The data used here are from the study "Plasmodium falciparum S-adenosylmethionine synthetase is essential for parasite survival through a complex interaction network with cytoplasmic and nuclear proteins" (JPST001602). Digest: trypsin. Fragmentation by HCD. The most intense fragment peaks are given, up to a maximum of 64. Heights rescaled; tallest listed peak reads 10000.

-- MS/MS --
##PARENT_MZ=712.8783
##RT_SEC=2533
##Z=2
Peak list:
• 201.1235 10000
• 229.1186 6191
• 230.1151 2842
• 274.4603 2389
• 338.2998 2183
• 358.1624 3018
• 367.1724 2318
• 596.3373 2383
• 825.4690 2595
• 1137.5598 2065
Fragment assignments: y2 (230.1151), y3 (367.1724), y7 (825.4690), b2 (229.1186), b3 (358.1624), a2 (201.1235)
Proposed peptide: DLEIEVVLFHPN
ID confidence: 0.90
Mods: none; Calculated mass: 1423.7347 Da; Observed mass: 1423.742 Da